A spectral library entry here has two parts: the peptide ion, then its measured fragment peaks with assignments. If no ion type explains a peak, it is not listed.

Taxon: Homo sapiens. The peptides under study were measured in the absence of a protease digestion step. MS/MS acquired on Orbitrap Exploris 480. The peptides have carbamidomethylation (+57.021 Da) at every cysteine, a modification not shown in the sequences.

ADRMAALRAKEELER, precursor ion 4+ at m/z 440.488
102.055	65	immonium E
175.119	64	y1
304.162	90	y2
343.174	21	b3
393.972	54	y13^4
394.222	52	y13^4 13C
405.224	29	b11^3
417.244	100	y3
430.227	19	internal RMAA
435.986	95	precursor-18^4
436.225	79	precursor-17^4
436.475	67	precursor-17^4 13C
443.237	20	b8^2
448.237	54	b12^3
478.761	20	b9^2
528.278	20	y4-18
542.807	77	b10^2
545.249	29	b5
546.287	48	y4
563.303	55	y14^3
563.637	65	y14^3 13C
572.332	32	y9^2
598.324	36	b11-18^2
607.326	19	b11^2
607.840	42	y10^2
608.344	44	y10^2 13C
616.285	17	b6
643.363	35	y11^2
671.851	30	b12^2
Estimated probability: 99%

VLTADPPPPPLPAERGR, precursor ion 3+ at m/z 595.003
102.055	2	immonium E
145.098	1	internal TA-28
167.118	1	internal PP-28
173.093	3	internal TA
185.165	13	a2
195.112	3	internal PP
213.089	1	internal DP
213.160	12	b2
215.140	2	internal LT
288.120	7	internal TAD
296.199	2	b3-18
314.209	4	b3
367.234	3	b4-18
401.205	2	internal LTAD
448.259	1	y8^2
482.263	5	b5-18
496.786	5	y9^2
500.273	5	b5
545.313	27	y10^2
585.333	2	y11-17^2
589.002	2	precursor-18^3
589.337	3	precursor-18^3 13C
633.361	1	y12-18^2
633.856	2	y12-17^2
642.366	100	y12^2
685.373	1	y6
699.879	3	y13^2
735.401	3	y14^2
785.924	8	y15^2
895.510	1	y8
992.560	2	y9
1089.621	5	y10
Estimated probability: 99%